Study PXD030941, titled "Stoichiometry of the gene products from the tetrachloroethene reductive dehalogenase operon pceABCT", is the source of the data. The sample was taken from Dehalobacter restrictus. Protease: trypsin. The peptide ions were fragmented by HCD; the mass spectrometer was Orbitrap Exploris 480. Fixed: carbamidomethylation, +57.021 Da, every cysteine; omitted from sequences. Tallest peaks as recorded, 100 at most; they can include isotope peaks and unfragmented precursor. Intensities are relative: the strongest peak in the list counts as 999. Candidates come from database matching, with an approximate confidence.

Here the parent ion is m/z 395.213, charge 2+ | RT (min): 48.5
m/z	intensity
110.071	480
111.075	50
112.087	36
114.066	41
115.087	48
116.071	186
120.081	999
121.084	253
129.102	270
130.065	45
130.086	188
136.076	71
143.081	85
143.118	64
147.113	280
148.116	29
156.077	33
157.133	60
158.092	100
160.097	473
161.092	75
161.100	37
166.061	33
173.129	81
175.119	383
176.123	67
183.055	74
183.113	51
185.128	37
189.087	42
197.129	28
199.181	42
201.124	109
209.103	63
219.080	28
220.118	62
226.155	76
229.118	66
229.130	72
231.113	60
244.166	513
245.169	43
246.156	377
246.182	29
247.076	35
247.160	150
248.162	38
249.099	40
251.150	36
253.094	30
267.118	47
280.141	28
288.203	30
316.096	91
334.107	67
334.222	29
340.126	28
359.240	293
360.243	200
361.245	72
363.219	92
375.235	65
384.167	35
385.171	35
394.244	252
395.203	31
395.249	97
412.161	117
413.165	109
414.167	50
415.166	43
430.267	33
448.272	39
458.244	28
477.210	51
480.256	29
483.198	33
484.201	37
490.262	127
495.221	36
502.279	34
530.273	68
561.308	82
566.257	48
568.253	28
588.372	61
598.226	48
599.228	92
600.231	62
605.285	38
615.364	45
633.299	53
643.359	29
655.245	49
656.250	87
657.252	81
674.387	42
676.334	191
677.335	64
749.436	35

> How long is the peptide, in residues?
7 residues in total.

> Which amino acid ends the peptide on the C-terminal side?
Lysine (K).

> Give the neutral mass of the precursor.
788.411 Da, i.e. (m/z − 1.00728) × 2.

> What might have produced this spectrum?
IDMSVPK, strong, 95%

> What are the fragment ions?
- y2, 244.17
- y1, 147.11
- y1-H2O, 129.10
- y6, 676.33
- y1-NH3, 130.09
- a2, 201.12
- y5, 561.31
- y2-H2O, 226.16
- b2, 229.12
- y6 M+1, 677.34
- y2 M+1, 245.17
- y4, 430.27
- y1 M+1, 148.12
Probable co-eluting peptide: EHLDAMDSLR [z=3] - y1 175.12, y2 288.20, y3 375.24, y4 490.26, b4 495.22, b5 566.26